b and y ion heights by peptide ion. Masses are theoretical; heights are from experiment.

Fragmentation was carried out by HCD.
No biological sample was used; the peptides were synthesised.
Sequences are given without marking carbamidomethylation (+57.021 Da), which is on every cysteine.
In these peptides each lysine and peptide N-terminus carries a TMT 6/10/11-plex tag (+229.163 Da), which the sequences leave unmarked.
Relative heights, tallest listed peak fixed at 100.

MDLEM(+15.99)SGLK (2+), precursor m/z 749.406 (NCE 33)
361.21 30 b1
376.28 55 y1
476.24 100 b2
489.36 10 y2
546.38 34 y3
589.32 21 b3
633.41 29 y4
718.36 53 b4
780.45 8 y5
865.40 4 b5
909.49 4 y6
952.43 2 b6
1009.45 3 b7
1022.58 9 y7
1122.54 5 b8
1137.60 4 y8

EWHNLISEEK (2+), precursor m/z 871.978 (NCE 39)
359.21 100 b1
376.28 59 y1
505.32 42 y2
545.29 70 b2
634.36 20 y3
682.35 49 b3
721.39 88 y4
796.39 86 b4
834.48 52 y5
909.48 60 b5
947.56 26 y6
1022.56 40 b6
1061.60 42 y7
1198.66 18 y8
1384.74 18 y9

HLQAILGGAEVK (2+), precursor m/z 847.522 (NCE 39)
367.23 100 b1
376.28 90 y1
475.34 29 y2
480.31 52 b2
604.39 24 y3
608.37 58 b3
675.42 15 y4
679.41 78 b4
732.45 24 y5
789.47 84 y6
792.49 60 b5
902.55 69 y7
905.58 18 b6
1015.63 27 y8
1214.73 28 y10
1219.70 16 b10
1327.81 26 y11

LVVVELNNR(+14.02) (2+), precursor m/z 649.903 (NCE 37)
189.13 45 y1
303.18 8 y2
343.25 100 b1
417.22 5 y3
442.32 76 b2
530.30 33 y4
541.39 57 b3
640.46 40 b4
659.35 14 y5
758.42 21 y6
769.50 51 b5
857.48 38 y7
882.59 12 b6
956.55 39 y8
996.63 7 b7
1110.67 4 b8

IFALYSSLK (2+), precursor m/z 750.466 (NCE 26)
343.25 100 b1
376.28 51 y1
489.36 19 y2
490.32 41 b2
561.36 58 b3
576.39 24 y3
663.42 66 y4
674.44 69 b4
826.49 77 y5
837.51 46 b5
924.54 19 b6
939.57 40 y6
1010.61 41 y7
1011.57 21 b7
1124.66 12 b8
1157.68 90 y8

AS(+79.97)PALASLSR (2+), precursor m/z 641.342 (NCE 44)
175.12 100 y1
262.15 16 y2
301.21 73 b1
375.24 13 y3
462.27 14 y4
468.21 10 b2
533.30 15 y5
636.30 26 b4
646.39 10 y6
717.43 5 y7
749.38 5 b5
814.48 75 y8

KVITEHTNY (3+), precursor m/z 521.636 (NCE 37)
182.08 2 y1
294.22 3 b1++
296.12 2 y2
343.75 6 b2++
400.29 10 b3++
450.82 18 b4++
515.34 100 b5++
583.87 11 b6++
587.43 3 b1
686.50 2 b2
799.58 2 b3
900.63 2 b4
1029.67 7 b5

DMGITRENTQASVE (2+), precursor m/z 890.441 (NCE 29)
148.06 8 y1
247.13 8 y2
334.16 2 y3
345.20 53 b1
405.20 2 y4
476.24 10 b2
516.77 5 b7++
533.26 9 y5
573.79 6 b8++
624.31 6 y11++
646.34 14 b4
688.35 43 b10++
723.86 46 b11++
747.39 6 b5
767.38 100 b12++
816.91 72 b13++
1032.53 2 b7
1033.49 3 y9
1134.54 6 y10
1146.58 2 b8
1247.62 5 y11
1304.64 8 y12
1375.68 3 b10
1435.68 21 y13
1446.72 4 b11
1533.75 4 b12